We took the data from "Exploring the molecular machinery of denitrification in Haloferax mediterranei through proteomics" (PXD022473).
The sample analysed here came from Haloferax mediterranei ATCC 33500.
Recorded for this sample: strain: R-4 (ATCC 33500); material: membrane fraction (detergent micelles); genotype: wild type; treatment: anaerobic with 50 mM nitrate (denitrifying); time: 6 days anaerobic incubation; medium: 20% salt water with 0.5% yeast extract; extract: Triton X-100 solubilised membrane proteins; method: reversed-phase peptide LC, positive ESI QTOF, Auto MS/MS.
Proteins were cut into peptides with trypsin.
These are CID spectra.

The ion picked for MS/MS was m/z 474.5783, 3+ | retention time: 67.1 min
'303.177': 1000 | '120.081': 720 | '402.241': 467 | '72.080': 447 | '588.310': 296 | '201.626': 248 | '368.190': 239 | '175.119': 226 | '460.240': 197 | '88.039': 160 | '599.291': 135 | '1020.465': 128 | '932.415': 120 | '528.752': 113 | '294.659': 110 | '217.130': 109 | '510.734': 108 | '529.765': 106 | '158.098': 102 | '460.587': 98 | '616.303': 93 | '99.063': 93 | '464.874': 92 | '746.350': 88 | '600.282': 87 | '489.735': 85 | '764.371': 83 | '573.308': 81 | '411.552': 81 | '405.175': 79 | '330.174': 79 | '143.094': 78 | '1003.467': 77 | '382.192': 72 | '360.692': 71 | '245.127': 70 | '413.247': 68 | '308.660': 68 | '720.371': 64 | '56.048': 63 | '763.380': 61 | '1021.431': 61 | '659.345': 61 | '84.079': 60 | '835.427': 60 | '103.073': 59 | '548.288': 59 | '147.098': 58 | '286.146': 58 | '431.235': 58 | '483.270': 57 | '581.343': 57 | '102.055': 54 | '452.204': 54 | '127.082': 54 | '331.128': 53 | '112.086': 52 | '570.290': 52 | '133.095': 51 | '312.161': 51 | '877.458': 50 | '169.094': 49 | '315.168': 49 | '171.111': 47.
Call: FPAEK(carb)FADAVGAR
Confidence: 85%
Not ruled out: none found
Modified residues: carbamylation on K5; Molecular formula: C64H96N18O19; Monoisotopic mass: 1420.7099 Da; Precursor error: +2.2 ppm; Share of listed intensity explained: 66%; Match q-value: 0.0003; Protein: Small ribosomal subunit protein uS2 (rps2P, I3R899); Location: 145-157; Protein's organism: Haloferax mediterranei; Precursor neutral mass: 1420.713 Da; Order not shown by the fragments: F1-P2, A3-K5, D8-A9, G11-A12
Ion assignments: 72.080 [imm V] | 88.039 [imm D] | 102.055 [imm E] | 112.086 [imm R-NH3] | 120.081 [imm F] | 171.111 [AV internal] | 175.119 [y1] | 201.626 [y4^2] | 217.130 [a2] | 245.127 [b2] | 286.146 [y3-NH3] | 294.659 [y6^2] | 303.177 [y3] | 308.660 [b5^2] | 330.174 [y7^2] | 382.192 [b6^2] | 402.241 [y4] | 405.175 [FADA internal] | 510.734 [b9^2] | 570.290 [y6-H2O] | 588.310 [y6] | 599.291 [b5-NH3] | 616.303 [b5] | 659.345 [y7] | 746.350 [b6-NH3] | 763.380 [b6] | 932.415 [b8-NH3] | 1003.467 [b9-NH3] | 1020.465 [b9]